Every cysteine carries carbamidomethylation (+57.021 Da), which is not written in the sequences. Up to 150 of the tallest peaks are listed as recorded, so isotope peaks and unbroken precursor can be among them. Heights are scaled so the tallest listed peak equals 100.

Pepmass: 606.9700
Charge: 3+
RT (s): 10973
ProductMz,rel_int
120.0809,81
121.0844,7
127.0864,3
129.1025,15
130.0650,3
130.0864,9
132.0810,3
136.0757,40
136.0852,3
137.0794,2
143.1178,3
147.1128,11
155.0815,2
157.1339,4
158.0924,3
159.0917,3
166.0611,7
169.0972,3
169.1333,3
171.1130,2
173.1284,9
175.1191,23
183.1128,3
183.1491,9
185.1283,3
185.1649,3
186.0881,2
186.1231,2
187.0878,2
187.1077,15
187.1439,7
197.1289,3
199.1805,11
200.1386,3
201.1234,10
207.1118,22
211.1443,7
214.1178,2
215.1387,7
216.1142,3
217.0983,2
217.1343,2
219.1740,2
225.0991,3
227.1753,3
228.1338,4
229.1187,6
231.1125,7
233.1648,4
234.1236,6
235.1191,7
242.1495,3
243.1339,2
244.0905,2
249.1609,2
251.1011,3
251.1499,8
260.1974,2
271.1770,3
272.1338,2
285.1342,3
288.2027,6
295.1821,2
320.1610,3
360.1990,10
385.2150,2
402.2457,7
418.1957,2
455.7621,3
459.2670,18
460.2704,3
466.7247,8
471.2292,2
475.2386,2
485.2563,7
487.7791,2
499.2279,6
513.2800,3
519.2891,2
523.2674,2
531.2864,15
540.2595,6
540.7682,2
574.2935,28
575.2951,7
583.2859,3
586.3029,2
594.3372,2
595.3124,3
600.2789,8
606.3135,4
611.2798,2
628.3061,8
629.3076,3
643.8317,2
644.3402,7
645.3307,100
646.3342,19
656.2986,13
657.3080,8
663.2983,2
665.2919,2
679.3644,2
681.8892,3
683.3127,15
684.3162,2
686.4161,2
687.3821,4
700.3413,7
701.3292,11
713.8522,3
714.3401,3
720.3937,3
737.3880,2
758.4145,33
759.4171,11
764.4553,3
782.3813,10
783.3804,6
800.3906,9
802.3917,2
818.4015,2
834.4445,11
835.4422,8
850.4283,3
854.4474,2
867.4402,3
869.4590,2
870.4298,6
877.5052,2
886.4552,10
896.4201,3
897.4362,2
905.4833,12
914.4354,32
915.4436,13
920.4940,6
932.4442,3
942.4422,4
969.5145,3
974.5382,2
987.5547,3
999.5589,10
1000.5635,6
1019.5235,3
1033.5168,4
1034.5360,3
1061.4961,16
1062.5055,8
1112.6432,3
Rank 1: DVFHTTVNFINQ[Deamidated]NLR
Probability correct: 0.85
Modified residues: deamidation on Q12 | Chemical formula: C81H123N23O25 | Monoisotopic mass: 1817.9060 Da | Precursor mass error: -9.8 ppm | Backbone bonds with an ion: 11 of 14 | Residues the ladder does not order: D1-H4
Identified fragments:
imm(F) 120.0809
imm(F) isotope 121.0844
y1-NH3 158.0924
internal-TV-CO 173.1284
y1 175.1191
internal-TV-H2O 183.1128
internal-VN-CO 186.1231
a2 187.1077
internal-IN-CO 200.1386
internal-TV 201.1234
internal-VN 214.1178
internal-IN 228.1338
internal-NQ[Deamidated] 244.0905
y2-NH3 271.1770
internal-FH 285.1342
y2 288.2027
y3-NH3 385.2150
y3 402.2457
b4 499.2279
y4-H2O 513.2800
y4 531.2864
b5 600.2789
y5-NH3 628.3061
y5-NH3 isotope 629.3076
y5 645.3307
y5 isotope 646.3342
b6-H2O 683.3127
b6-H2O isotope 684.3162
b12-H2O++ 700.3413
b6 701.3292
y6 758.4145
y6 isotope 759.4171
b7-H2O 782.3813
b7-H2O isotope 783.3804
b7 800.3906
b8-H2O 896.4201
y7 905.4833
b8 914.4354
b8 isotope 915.4436
y8 1019.5235
b9 1061.4961
b9 isotope 1062.5055

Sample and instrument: organism=Homo sapiens. Conditions of this sample: run type: fraction series; strain: HEK293; material: cells; dose: 250 µg peptide; fraction: 06. Cleaved with trypsin. The technique used to fragment the peptides was HCD.